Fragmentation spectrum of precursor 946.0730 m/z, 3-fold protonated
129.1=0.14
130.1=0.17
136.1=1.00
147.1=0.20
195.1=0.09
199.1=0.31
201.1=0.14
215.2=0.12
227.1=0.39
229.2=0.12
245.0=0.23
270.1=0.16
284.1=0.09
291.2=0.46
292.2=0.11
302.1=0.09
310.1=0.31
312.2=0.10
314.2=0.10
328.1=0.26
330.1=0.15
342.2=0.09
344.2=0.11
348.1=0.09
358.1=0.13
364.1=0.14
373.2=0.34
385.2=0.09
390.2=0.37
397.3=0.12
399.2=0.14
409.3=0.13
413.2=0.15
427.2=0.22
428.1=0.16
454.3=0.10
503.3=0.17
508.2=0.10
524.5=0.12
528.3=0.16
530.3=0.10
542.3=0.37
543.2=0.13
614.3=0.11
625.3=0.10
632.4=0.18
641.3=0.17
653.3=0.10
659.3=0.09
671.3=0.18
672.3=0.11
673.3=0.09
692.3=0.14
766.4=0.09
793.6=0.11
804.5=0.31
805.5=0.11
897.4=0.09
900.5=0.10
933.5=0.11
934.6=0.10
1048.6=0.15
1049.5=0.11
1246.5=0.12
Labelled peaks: no assignments
Best match: no peptide assigned
Precursor neutral mass: 2835.197 Da

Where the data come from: Sample source (organism): Mus musculus. Instrument of acquisition: Orbitrap Fusion Lumos. MS2 resolution: low (0.5 m/z tolerance).